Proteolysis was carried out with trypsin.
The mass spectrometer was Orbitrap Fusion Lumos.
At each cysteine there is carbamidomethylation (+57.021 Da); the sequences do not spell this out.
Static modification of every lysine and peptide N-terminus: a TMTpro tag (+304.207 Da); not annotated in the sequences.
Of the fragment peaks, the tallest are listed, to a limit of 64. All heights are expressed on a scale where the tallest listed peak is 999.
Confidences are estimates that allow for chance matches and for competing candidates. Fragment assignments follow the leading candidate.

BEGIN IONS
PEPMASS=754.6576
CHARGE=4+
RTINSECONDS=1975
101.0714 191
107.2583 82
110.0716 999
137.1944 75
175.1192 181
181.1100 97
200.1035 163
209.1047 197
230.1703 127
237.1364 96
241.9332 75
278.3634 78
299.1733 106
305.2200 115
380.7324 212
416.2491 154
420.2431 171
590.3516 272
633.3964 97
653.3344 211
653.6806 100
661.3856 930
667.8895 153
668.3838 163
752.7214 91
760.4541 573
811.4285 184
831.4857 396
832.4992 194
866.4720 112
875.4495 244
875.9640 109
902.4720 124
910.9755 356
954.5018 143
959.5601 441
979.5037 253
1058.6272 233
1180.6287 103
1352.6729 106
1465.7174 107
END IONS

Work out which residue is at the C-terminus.
Residue: arginine (R).

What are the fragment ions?
175.1192 y1+; 667.8895 y8++; 875.4495 y12++; 910.9755 y13++; 979.5037 y14++; 653.3344 y14+++; 752.7214 y17+++; 420.2431 b1+; 590.3516 b3+; 661.3856 b4+; 760.4541 b5+; 831.4857 b6+; 959.5601 b7+; 1058.6272 b8+; 902.4720 y13-NH3++; 181.1100 internal HA-CO; 200.1035 internal AQ; 209.1047 internal HA; 237.1364 internal VH; 299.1733 internal VAQ; 101.0714 Q immonium; 110.0716 H immonium

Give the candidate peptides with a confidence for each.
DLGAVAQVHAENGDIVEEEQKR (0.99)